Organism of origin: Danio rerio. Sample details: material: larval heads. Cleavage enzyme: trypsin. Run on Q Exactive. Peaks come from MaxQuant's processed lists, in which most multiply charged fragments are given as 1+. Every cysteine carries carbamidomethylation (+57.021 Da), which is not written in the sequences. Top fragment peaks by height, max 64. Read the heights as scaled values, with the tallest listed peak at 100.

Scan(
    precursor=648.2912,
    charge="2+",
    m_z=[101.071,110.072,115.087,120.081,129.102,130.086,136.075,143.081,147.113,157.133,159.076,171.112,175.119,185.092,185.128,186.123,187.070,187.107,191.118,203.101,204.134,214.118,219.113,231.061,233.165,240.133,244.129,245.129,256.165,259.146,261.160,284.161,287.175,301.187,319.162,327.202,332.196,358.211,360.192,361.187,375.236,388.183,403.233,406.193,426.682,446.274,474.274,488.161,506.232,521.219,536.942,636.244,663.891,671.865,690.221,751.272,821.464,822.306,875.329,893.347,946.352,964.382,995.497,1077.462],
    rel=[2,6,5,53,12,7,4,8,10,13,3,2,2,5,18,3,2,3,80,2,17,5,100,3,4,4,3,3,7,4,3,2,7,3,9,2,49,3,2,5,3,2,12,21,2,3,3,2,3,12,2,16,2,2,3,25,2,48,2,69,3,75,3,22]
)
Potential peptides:
1. AFLAAADDDSDGK	0.99
Mods: none
Formula: C54H82N14O23
Explained intensity: 90%
Protein match: Parvalbumin (pvalb8, Q5U3P2)
Location: 85-97
Order not fixed by the main ion series: A1-F2
Explained peaks:
  115.087 internal-AA-CO
  120.081 F immonium
  129.102 y1-H2O+
  130.086 y1-NH3+
  143.081 internal-AA
  147.113 y1+
  157.133 internal-LA-CO
  159.076 internal-AD-CO
  185.128 internal-LA
  186.123 y2-H2O+
  187.070 internal-AD
  187.107 y2-NH3+
  191.118 a2+
  204.134 y2+
  214.118 internal-AAA
  219.113 b2+
  231.061 internal-DD
  233.165 internal-FL-CO
  256.165 internal-LAA
  261.160 internal-FL
  319.162 y3+
  327.202 internal-LAAA
  332.196 b3+
  375.236 a4+
  388.183 y4-H2O+
  403.233 b4+
  406.193 y4+
  446.274 a5+
  474.274 b5+
  521.219 y5+
  636.244 y6+
  751.272 y7+
  822.306 y8+
  875.329 y9-H2O+
  893.347 y9+
  964.382 y10+
  1077.462 y11+